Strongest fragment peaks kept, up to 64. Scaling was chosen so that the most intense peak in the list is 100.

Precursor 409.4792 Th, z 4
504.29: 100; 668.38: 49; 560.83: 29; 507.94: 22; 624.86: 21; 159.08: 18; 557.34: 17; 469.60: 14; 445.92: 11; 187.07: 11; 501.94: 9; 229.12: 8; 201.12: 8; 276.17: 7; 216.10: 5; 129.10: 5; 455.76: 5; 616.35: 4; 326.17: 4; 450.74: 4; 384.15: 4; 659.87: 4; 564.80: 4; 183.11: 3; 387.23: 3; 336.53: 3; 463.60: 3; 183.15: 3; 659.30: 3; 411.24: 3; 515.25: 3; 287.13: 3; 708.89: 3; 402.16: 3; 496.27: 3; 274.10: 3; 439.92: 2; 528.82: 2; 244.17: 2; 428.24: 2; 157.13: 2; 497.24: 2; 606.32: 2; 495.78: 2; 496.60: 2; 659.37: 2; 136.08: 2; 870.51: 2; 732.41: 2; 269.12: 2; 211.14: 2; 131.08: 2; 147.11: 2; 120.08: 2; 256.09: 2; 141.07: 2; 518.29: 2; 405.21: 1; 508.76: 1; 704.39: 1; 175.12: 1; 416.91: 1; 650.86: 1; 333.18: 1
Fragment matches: internal AS-CO 131.08 | internal AS-H2O 141.07 | internal AS 159.08 | y1 175.12 | internal LP-CO 183.15 | internal DA 187.07 | a2 201.12 | internal LP 211.14 | internal SQ 216.10 | b2 229.12 | internal DAS-H2O 256.09 | internal ASQ-H2O 269.12 | internal DAS 274.10 | y2 276.17 | internal ASQ 287.13 | y8^3 336.53 | y6^2 387.23 | internal DASQ 402.16 | y3 405.21 | y10^3 416.91 | y11^3 445.92 | y7^2 455.76 | y12^3 469.60 | y8-NH3^2 495.78 | b5-H2O 497.24 | y8^2 504.29 | y13^3 507.94 | b5 515.25 | y4 518.29 | y9^2 560.83 | y10-NH3^2 616.35 | y10^2 624.86 | y11-H2O^2 659.37 | y11-NH3^2 659.87 | y11^2 668.38 | internal PHRVLE 732.41
Candidates:
#1 IDASQLPHRVLETR	99%
Chemical formula: C70H119N23O22
Share of listed intensity explained: 79%
Observed mass: 1633.888 Da

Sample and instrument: Recorded for this sample: run type: standard. How were the ions fragmented? By HCD. The sample consists of synthetic peptides.